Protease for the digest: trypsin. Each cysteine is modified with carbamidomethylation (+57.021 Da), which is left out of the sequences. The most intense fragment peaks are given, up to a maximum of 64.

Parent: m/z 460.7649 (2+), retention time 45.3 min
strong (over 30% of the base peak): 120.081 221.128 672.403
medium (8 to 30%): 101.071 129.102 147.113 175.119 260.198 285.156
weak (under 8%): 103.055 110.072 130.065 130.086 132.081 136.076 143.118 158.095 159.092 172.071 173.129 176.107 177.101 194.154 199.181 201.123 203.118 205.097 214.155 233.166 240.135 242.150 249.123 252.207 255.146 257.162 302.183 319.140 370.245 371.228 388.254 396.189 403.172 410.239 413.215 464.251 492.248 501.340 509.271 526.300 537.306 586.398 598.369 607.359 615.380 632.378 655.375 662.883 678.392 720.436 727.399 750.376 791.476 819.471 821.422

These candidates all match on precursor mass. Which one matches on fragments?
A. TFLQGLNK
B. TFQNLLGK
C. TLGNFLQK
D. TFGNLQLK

Final answer: D, TFGNLQLK.

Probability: 99%
What each peak is: 147.113 (y1) | 260.198 (y2) | 388.254 (y3) | 501.340 (y4) | 615.380 (y5) | 672.403 (y6) | 819.471 (y7) | 410.239 (y7 2+) | 249.123 (b2) | 129.102 (y1-H2O) | 130.086 (y1-NH3) | 370.245 (y3-H2O) | 371.228 (y3-NH3) | 655.375 (y6-NH3) | 221.128 (a2) | 172.071 (internal-GN) | 177.101 (internal-FG-CO) | 205.097 (internal-FG) | 214.155 (internal-LQ-CO) | 242.150 (internal-LQ) | 285.156 (internal-GNL) | 319.140 (internal-FGN) | 413.215 (internal-GNLQ) | 101.071 (Q immonium) | 120.081 (F immonium)